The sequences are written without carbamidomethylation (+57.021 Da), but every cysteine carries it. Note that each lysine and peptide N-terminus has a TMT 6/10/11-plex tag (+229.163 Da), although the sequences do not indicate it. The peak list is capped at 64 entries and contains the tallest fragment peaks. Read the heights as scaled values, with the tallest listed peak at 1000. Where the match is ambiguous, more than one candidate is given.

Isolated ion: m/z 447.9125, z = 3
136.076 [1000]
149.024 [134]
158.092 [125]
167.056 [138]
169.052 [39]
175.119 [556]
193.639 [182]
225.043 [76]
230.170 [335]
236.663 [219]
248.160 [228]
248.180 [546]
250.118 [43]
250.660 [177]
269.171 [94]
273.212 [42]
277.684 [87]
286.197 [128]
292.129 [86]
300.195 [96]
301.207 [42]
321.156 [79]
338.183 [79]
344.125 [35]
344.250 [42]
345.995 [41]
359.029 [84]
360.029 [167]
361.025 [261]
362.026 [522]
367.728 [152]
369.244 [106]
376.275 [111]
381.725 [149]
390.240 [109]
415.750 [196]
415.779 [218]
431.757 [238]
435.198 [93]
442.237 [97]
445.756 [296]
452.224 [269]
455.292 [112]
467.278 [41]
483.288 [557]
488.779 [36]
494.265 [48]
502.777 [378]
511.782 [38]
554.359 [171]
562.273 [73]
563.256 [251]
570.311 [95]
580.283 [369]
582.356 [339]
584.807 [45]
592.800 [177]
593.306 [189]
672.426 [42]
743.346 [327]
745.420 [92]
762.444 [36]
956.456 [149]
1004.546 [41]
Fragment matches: 175.119 y1 +R, 338.183 y2 +Y, 452.224 y3 +N, 580.283 y4 +Q, 743.346 y5 +Y, 956.456 y7 +NV, 193.639 b1^2+ +R, 250.660 b2^2+ +N, 300.195 b3^2+ +V, 762.444 b4 +Y, 381.725 b4^2+, 445.756 b5^2+ +Q, 1004.546 b6 +N, 502.777 b6^2+, 158.092 y1-17, 321.156 y2-17, 435.198 y3-17, 562.273 y4-18, 563.256 y4-17, 483.288 b2-17, 582.356 b3-17, 745.420 b4-17, 494.265 b6-17^2+, 442.237 p-17^3+, 292.129 int YQ, 136.076 Imm-Y, 230.170 cleaved tag
Best candidate: RNVYQNYR
Match confidence: near certain, 99%
Modifications: only the fixed ones; Formula: C56[13C]4H93N18[15N]O16; Error: +0.3 ppm; Protein match: Exocyst complex component 8 (EXOC8, Q8IYI6); Location: 61-68; Species: Homo sapiens; Measured neutral mass: 1340.716 Da

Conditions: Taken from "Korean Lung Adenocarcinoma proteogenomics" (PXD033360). Organism of origin: Homo sapiens. Sample conditions: material: lung tissue; clinical group: never-smoker lung adenocarcinoma without EGFR or ALK alteration; extract: tryptic peptides, high-pH reversed-phase fraction, global proteome; fraction: 13. Peptides were produced with trypsin as the protease. Fragmentation by HCD; spectra measured on Q Exactive.